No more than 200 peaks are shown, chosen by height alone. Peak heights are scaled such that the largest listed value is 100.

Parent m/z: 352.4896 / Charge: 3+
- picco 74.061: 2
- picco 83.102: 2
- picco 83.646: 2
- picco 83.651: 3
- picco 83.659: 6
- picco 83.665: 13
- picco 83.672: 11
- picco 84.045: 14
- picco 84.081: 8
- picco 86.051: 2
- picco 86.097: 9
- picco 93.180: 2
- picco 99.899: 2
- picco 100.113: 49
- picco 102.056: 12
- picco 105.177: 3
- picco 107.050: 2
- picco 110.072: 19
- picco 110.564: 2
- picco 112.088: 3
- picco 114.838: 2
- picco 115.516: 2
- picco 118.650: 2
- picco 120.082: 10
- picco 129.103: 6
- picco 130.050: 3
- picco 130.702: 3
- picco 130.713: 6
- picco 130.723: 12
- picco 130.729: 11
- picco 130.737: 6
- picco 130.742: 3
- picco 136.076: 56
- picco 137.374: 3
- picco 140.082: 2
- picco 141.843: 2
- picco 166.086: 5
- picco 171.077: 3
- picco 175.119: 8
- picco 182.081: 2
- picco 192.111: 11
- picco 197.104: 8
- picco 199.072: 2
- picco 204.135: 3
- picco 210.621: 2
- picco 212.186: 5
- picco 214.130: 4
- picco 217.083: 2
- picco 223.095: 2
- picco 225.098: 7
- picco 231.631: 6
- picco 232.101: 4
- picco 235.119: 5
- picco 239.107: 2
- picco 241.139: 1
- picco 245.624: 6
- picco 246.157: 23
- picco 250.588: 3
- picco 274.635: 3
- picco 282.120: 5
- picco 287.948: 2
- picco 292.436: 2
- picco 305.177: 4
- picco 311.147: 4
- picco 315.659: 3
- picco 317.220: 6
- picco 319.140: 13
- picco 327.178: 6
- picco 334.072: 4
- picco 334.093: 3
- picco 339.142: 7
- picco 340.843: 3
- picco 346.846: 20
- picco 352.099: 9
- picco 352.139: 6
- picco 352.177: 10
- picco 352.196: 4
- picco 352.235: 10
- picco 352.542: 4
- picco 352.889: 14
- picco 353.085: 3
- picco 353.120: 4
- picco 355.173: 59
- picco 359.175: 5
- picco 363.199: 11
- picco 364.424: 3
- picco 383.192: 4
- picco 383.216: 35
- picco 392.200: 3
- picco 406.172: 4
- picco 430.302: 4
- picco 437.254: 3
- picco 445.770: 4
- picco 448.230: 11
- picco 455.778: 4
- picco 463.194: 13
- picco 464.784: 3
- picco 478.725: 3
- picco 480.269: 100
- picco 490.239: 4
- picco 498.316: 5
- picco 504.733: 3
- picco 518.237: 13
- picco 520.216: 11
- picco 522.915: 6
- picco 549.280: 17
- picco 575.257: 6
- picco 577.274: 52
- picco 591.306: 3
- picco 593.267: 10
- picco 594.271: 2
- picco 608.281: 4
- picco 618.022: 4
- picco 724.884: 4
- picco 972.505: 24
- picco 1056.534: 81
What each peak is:
182.08: y(1) +Y
319.14: y(2) +H
406.17: y(3) +S
463.19: y(4) +G
232.10: y(4)^2
520.22: y(5) +G
217.08: b(2) +ES
593.27: b(5) +RYG
223.10: y(4)-H2O^2
199.07: b(2)-H2O
355.17: b(3)-H2O
518.24: b(4)-H2O
575.26: b(5)-H2O
102.06: a(1)
282.12: internal-GSH
339.14: internal-GGSH
84.05: imm(E-H2O)
110.07: imm(H)
112.09: imm(R-NH3)
136.08: imm(Y)
594.27: b(5) 13C
Candidate: ESRYGGSHY (confidence 99%)
Calculated monoisotopic mass: 1054.4468 Da
Share of listed intensity explained: 24%
Bonds covered: 6 of 8
Protein: Serine/arginine-rich splicing factor 8 (SRSF8, Q9BRL6)
Location: 182-190
Measured neutral mass: 1054.447 Da
Stretches of unproven order: E1-S2, R3-Y4

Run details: Taxon: Homo sapiens. Sample conditions: material: xenograft tumor from NSG mouse; clinical group: acute myeloid leukemia; extract: MHC class I peptides. These peptides were analyzed without prior protease digestion. Analysis was carried out on Q Exactive HF.